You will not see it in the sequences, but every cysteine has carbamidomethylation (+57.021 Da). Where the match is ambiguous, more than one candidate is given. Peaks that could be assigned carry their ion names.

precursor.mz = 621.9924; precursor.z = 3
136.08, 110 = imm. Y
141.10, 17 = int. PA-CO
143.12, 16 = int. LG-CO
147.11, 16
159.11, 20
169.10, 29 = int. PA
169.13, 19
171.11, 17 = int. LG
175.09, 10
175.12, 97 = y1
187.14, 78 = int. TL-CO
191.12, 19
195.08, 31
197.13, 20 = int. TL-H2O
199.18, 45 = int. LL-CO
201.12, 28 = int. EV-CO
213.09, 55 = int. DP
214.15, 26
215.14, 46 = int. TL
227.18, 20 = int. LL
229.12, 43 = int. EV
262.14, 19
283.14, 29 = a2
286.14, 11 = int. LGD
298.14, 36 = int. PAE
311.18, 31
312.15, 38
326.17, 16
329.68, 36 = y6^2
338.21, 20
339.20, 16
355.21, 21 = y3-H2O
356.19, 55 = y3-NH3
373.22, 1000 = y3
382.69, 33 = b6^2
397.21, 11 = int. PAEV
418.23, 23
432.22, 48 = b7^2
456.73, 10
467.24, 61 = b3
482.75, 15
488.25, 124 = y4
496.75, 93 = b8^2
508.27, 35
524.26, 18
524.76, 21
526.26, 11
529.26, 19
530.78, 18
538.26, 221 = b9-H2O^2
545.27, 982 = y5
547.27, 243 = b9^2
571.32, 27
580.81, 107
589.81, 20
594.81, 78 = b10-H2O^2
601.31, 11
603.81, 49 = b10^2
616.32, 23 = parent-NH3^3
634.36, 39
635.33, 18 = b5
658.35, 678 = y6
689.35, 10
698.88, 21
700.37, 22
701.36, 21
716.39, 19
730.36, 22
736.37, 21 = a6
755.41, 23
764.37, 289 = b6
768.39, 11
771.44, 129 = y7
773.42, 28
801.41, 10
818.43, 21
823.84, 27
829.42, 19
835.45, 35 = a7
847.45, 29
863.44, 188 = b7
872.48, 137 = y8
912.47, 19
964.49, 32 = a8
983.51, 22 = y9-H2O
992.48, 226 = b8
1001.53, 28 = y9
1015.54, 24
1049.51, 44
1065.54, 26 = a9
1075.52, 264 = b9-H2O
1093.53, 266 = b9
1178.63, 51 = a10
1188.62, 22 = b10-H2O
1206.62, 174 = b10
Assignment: YFRPAEVETLLGDPTR [near certain]
Elemental formula: C84H130N22O26 | Monoisotopic mass: 1862.9527 Da | Precursor mass error: +1.5 ppm | Explained intensity: 86% | Bonds covered: 11 of 15 | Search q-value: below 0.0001 | Order not fixed by the main ion series: Y1-R3, P4-A5, P14-T15

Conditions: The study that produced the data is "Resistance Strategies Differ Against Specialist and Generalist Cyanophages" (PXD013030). Conditions of this sample: organism: Synechococcus; treatment: cyanophage infection. The protein sample was treated with trypsin for digestion. The instrument in this experiment was Q Exactive; ions were fragmented by HCD.